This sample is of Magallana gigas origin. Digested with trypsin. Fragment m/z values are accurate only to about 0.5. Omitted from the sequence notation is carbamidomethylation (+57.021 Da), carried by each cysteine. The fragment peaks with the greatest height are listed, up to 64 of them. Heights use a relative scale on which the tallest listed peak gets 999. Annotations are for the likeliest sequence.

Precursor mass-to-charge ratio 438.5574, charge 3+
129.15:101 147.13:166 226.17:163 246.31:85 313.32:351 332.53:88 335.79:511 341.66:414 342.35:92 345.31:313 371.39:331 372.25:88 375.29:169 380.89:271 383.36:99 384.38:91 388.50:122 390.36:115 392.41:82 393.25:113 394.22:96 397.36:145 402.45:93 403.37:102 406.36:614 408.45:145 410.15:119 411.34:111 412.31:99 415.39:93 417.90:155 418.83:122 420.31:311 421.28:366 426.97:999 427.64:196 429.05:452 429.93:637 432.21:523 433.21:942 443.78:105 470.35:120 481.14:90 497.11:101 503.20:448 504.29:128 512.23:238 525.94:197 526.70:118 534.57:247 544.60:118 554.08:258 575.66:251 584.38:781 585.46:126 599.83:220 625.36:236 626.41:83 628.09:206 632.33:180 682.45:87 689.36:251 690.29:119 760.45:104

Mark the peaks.
147.13 (y1), 226.17 (b2), 246.31 (y2), 313.32 (b6^2), 341.66 (b7^2), 345.31 (y6^2), 375.29 (y3), 380.89 (y7^2), 406.36 (b8^2), 470.35 (b9^2), 503.20 (y4), 504.29 (y4 isotope), 584.38 (b11^2), 625.36 (b6), 626.41 (b6 isotope), 632.33 (y5), 682.45 (b7), 689.36 (y6), 690.29 (y6 isotope), 760.45 (y7)

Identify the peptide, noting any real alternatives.
#1 KPQAEAGEQEVK | 0.90

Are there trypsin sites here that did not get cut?
Missed cleavages: none.

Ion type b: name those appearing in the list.
b2, b6, b7, b8, b9 and b11.

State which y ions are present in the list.
y1, y2, y3, y4, y5, y6 and y7.

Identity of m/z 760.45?
The peak at m/z 760.45 is y7: the last 7 residues (AGEQEVK), charge 1+.